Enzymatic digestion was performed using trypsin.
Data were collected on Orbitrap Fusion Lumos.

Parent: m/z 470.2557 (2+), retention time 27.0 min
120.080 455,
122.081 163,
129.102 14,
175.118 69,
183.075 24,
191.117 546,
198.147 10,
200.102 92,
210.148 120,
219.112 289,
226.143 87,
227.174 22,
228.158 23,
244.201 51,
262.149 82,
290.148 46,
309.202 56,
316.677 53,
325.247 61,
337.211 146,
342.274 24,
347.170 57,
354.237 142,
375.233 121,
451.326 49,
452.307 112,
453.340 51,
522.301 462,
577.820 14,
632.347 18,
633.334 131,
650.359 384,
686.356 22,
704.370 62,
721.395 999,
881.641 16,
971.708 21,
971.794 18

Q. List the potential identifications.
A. AFAQFLSR 99%

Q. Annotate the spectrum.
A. 175.118 y1; 262.149 y2; 375.233 y3; 522.301 y4; 650.359 y5; 721.395 y6; 219.112 b2; 290.148 b3; 632.347 y5-H2O; 633.334 y5-NH3; 316.677 y5-H2O++; 704.370 y6-NH3; 191.117 a2; 200.102 internal AQ; 347.170 internal FAQ; 120.080 imm. F

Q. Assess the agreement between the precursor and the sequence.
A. The calculated m/z comes out at 470.2560, for an error of -0.6 ppm.

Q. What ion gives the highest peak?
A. That peak, m/z 721.395, is y6: the last 6 residues (AQFLSR), charge 1+.

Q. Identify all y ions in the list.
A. y1, y2, y3, y4, y5 and y6.

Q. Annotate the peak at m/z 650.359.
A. Peak m/z 650.359 -> y5: the last 5 residues (QFLSR), charge 1+.